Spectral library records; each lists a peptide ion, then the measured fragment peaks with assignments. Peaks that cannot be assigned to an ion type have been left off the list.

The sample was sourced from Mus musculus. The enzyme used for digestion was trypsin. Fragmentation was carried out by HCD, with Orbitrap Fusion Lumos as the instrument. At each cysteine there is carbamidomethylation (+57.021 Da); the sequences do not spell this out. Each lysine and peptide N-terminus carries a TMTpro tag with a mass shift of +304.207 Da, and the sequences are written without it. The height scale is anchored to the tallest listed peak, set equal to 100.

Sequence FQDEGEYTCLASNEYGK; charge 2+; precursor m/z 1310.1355
x = 305.215 ab = 41 label = tag ion
x = 424.289 ab = 33 label = a1
x = 451.320 ab = 43 label = y1
x = 452.282 ab = 42 label = b1
x = 508.342 ab = 100 label = y2
x = 671.411 ab = 67 label = y3
x = 695.369 ab = 73 label = b3
x = 824.417 ab = 40 label = b4
x = 1010.484 ab = 64 label = b6
x = 1072.569 ab = 44 label = y7
Confidence in the match: near certain, 99%

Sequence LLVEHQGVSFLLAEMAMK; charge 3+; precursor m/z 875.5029
x = 110.071 ab = 33 label = immonium H
x = 305.214 ab = 20 label = tag ion
x = 418.299 ab = 30 label = b1
x = 448.780 ab = 33 label = b5++
x = 451.320 ab = 75 label = y1
x = 512.809 ab = 68 label = b6++
x = 531.383 ab = 29 label = b2
x = 541.320 ab = 100 label = b7++
x = 582.361 ab = 66 label = y2
x = 590.855 ab = 74 label = b8++
x = 625.366 ab = 96 label = b9-H2O++
x = 630.452 ab = 34 label = b3
x = 634.370 ab = 39 label = b9++
x = 653.399 ab = 61 label = y3
x = 698.900 ab = 74 label = b10-H2O++
x = 699.401 ab = 78 label = b10-H2O++ iso1
x = 707.905 ab = 39 label = b10++
x = 759.495 ab = 72 label = b4
x = 764.448 ab = 52 label = b11++
x = 784.440 ab = 48 label = y4
x = 820.987 ab = 19 label = b12++
x = 821.490 ab = 24 label = b12++ iso1
x = 868.559 ab = 12 label = a5
x = 896.555 ab = 31 label = b5
x = 913.483 ab = 35 label = y5
x = 921.030 ab = 9 label = b14++
x = 921.531 ab = 15 label = b14++ iso1
x = 984.520 ab = 46 label = y6
x = 1097.605 ab = 25 label = y7
x = 1210.691 ab = 13 label = y8
Confidence in the match: near certain, 99%

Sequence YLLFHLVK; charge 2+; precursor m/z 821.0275
x = 110.071 ab = 40 label = immonium H
x = 120.081 ab = 60 label = immonium F
x = 136.076 ab = 34 label = immonium Y
x = 305.214 ab = 63 label = tag ion
x = 398.219 ab = 13 label = int LFH
x = 440.283 ab = 18 label = a1
x = 451.320 ab = 100 label = y1
x = 468.277 ab = 17 label = b1
x = 550.389 ab = 38 label = y2
x = 581.361 ab = 21 label = b2
x = 663.473 ab = 21 label = y3
x = 694.448 ab = 33 label = b3
x = 800.532 ab = 18 label = y4
x = 841.514 ab = 32 label = b4
x = 950.576 ab = 11 label = a5
x = 978.576 ab = 24 label = b5
x = 1091.660 ab = 12 label = b6
Confidence in the match: near certain, 99%